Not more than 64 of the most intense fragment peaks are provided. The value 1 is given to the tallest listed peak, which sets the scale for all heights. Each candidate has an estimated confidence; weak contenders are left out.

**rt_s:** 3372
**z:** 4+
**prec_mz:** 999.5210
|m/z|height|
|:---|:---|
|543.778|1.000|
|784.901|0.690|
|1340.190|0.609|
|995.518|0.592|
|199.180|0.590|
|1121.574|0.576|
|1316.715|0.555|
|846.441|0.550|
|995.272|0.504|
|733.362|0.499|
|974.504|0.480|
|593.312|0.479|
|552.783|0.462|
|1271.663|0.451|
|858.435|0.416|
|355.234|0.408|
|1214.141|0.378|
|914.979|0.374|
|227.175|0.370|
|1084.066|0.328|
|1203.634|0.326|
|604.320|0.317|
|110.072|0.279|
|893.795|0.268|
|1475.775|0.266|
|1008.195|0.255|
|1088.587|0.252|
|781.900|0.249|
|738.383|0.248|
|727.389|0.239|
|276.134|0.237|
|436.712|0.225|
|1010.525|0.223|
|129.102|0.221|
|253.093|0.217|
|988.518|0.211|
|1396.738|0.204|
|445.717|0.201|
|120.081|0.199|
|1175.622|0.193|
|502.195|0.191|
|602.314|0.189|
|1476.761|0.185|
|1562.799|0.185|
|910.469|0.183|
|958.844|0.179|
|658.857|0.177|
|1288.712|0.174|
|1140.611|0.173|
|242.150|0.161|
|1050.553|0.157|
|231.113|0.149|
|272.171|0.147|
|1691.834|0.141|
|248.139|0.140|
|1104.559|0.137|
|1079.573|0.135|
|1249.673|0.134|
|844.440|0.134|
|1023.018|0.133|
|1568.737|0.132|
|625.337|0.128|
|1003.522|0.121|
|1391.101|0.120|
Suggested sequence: RFHFSQSLTVIHDFLFSLKESPEKFQIEANFPR
Confidence: 99%
Calculated mass: 3994.0530 Da | Error: +0.5 ppm | Protein: FAS-associated factor 2 (FAF2, Q96CS3) | Residues: 377-409 | Protein's organism: Homo sapiens | Neutral mass: 3994.055 Da
Ions assigned:
272.17	y2
604.32	y5
733.36	y6
846.44	y7
974.50	y8
1121.57	y9
1249.67	y10
625.34	y10++
1475.78	y12
738.38	y12++
1562.80	y13
781.90	y13++
1691.83	y14
910.47	y15++
1010.53	y17++
1084.07	y18++
1140.61	y19++
1214.14	y20++
1271.66	y21++
1340.19	y22++
893.80	y22+++
1396.74	y23++
445.72	b7++
1003.52	b8
1104.56	b9
552.78	b9++
1203.63	b10
602.31	b10++
1316.72	b11
658.86	b11++
727.39	b12++
784.90	b13++
858.44	b14++
914.98	b15++
988.52	b16++
1088.59	b18++
958.84	b24+++
1050.55	b26+++
436.71	b7-H2O++
543.78	b9-H2O++
593.31	b10-H2O++
1023.02	b17-H2O++
1079.57	b18-H2O++
1288.71	a11
995.27	precursor-NH3++++
242.15	internal QI
248.14	internal FQ-CO
253.09	internal HD
276.13	internal FQ
110.07	Imm-H
120.08	Imm-F
995.52	precursor-NH3++++ M+1

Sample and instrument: Species of origin: Homo sapiens. Proteins were cut into peptides with trypsin. These are HCD spectra.